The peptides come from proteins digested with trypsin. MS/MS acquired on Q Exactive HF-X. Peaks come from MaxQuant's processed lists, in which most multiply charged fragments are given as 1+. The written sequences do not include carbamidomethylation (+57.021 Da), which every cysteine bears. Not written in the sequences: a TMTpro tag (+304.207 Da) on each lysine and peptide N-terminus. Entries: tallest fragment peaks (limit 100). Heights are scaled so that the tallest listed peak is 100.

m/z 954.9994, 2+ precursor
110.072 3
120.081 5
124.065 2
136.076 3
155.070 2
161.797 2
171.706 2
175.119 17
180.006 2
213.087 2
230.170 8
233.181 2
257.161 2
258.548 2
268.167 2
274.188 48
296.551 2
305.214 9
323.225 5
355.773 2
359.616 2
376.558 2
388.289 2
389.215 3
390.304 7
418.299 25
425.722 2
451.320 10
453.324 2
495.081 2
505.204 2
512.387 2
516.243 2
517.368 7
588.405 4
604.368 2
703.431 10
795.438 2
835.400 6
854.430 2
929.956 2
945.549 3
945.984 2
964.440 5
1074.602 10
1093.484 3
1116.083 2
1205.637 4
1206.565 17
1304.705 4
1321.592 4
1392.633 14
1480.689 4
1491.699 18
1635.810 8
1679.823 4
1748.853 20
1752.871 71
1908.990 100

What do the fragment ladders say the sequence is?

Precursor neutral mass is 1907.984 Da (m/z 954.9994, charge state 2+).

y fragments, read from the C-terminus, starting with one water and one proton (19.018):
y1 175.119: +156.101 = R
y2 274.188: +99.069 = V
y3 389.215: +115.027 = D
y ion 835.400: +446.185 = a gap that this step does not resolve
y ion 964.440: +129.040 = E
y ion 1093.484: +129.044 = E
y ion 1206.565: +113.081 = L/I
y ion 1321.592: +115.027 = D
y ion 1392.633: +71.041 = A
y ion 1491.699: +99.066 = V
The last y ion falls 417.29 short of MH+, which corresponds to L/I with the terminal +304.21

b series (read from the N-terminus; start 1.007, a proton):
b1 418.299: +417.292 = L/I with the terminal +304.21
b2 517.368: +99.069 = V
b3 588.405: +71.037 = A
b4 703.431: +115.026 = D
b ion 1074.602: +371.171 = a gap that this step does not resolve
b ion 1205.637: +131.035 = M
b ion 1304.705: +99.068 = V
b ion 1635.810: +331.105 = a gap that this step does not resolve
(MH+ - H2O) less the final b ion: 255.17 = possibly R + V

Given the precursor mass, the b ion at 1304.705 and the y ion at 389.215 break bonds that are 216.08 apart: possibly D + T, or E + S

Together the steps give LVADLEEMV<216.08>DVR, with each open stretch written as its mass. Any L could be I.

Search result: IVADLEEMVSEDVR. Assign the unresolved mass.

216.08 Da is SE, whose residues add up to 216.075.
The peptide's calculated mass is 1907.983 Da.

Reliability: near certain, 99%
Assigned peaks: y1 at 175.12 | y2 at 274.19 | y3 at 389.22 | y7 at 835.40 | y8 at 964.44 | y9 at 1093.48 | y10 at 1206.57 | y11 at 1321.59 | y12 at 1392.63 | y13 at 1491.70 | b1 at 418.30 | b2 at 517.37 | b3 at 588.41 | b4 at 703.43 | b7 at 1074.60 | b8 at 1205.64 | b9 at 1304.71 | b12 at 1635.81 | y2-NH3 at 257.16 | a1 at 390.30 | parent at 1908.99 | intact tag at 305.21